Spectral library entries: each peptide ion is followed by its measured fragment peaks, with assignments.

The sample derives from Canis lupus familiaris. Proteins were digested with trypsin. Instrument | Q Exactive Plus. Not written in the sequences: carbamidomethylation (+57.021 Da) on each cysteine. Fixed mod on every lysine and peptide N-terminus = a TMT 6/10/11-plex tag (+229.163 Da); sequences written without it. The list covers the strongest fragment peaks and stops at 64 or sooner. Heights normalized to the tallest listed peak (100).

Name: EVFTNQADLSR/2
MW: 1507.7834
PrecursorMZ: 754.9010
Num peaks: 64
101.071 6 immonium Q
110.072 29
112.087 8 immonium R-NH3
119.082 6
120.081 8 immonium F
144.065 17
158.092 10 y1-NH3+
169.133 46
172.060 43
173.056 6
175.119 31 y1+
176.160 8
188.160 11
197.128 22
201.124 8
214.082 7
230.114 8
230.170 100 intact tag
242.077 7
245.125 10 y2-NH3+
262.152 7 y2+
280.165 13
287.087 43
287.134 8
298.176 11
313.243 6
331.219 15 a1+
344.110 30
358.208 7 y3-NH3+
359.213 36 b1+
375.235 42 y3+
376.276 18
394.672 11
408.671 6
413.130 13
430.288 7 a2+
431.144 6
458.282 19 b2+
459.315 7
463.308 6
494.693 26
530.353 7
560.360 67
605.350 18 b3+
624.885 13
674.416 6
679.279 6
702.928 33
706.397 7 b4+
745.896 7 parent-H2O++
746.394 10 parent-H2O++ isotope
758.443 6
766.959 7
817.480 27
820.446 7 b5+
904.449 5 y8+
915.539 10
916.041 15
948.512 6
1051.519 9 y9+
1134.568 14 b8+
1150.584 8 y10+
1248.725 7
1351.660 37
Probability: 0.99

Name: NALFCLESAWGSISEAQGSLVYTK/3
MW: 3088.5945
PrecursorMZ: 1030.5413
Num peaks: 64
101.071 5 immonium Q
110.072 12
120.081 23 immonium F
121.029 10
132.080 5
133.043 8 immonium C(cam)
136.076 21 immonium Y
138.055 100
144.065 7
155.082 5
159.092 47 immonium W
167.034 7
168.065 35
173.128 4 internal-SI-CO
186.076 12
197.044 6
200.102 4 internal-AQ
201.123 5 internal-SI
204.086 37
217.082 8 internal-ES
227.102 4
230.170 47 intact tag
243.133 5 internal-LE
248.180 12
274.092 7
290.088 7
324.158 5
335.140 4
344.214 5 b1+
366.142 14
376.275 37 y1+
415.248 9 b2+
418.221 6
429.258 6
433.298 10
473.327 13
477.324 23 y2+
528.333 14 b3+
539.284 5
609.314 5
629.291 6
640.388 34 y3+
675.402 16 b4+
711.346 6
739.452 21 y4+
760.360 7
835.434 23 b5+
852.530 6 y5+
905.498 5
920.506 5
939.565 7 y6+
948.510 9 b6+
996.588 17 y7+
1077.558 10 b7+
1124.640 5 y8+
1146.571 5 b8-H2O+
1164.584 13 b8+
1195.687 7 y9+
1217.604 13 b9-H2O+
1235.629 16 b9+
1353.646 5
1411.744 7 y11+
1422.641 5
2768.709 4
Probability: 0.99

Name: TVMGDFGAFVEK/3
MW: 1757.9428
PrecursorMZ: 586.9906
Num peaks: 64
101.071 4
102.056 5 immonium E
103.055 7
110.072 8
120.081 100 immonium F
136.076 9
173.056 2 internal-GD
175.118 2
175.156 2
176.159 5
183.149 7
188.159 2
200.104 3
201.123 2
211.144 3
217.133 3
219.150 6 internal-FV-CO
230.170 47 intact tag
241.082 3
247.144 2 internal-FV
248.180 7
259.092 5
301.207 7
329.239 2
331.217 5 b1+
336.218 4
339.210 2
340.186 3
344.731 3
348.218 2
376.276 31 y1+
386.259 3
402.291 3 a2+
414.291 14
430.288 10 b2+
463.308 21
469.234 2
473.327 9
487.309 4 y2-H2O+
505.319 34 y2+
505.393 2
512.849 6
513.358 6
561.325 5 b3+
570.381 3
576.392 12
580.365 13
584.401 3
598.377 17
604.387 17 y3+
618.340 3 b4+
671.426 3
689.476 2
733.376 28 b5+
751.454 5 y4+
808.508 3
809.515 4
880.447 3 b6+
927.639 2
937.458 10 b7+
980.508 3 a8+
1008.504 9 b8+
1066.596 3
1067.603 4
Probability: 0.99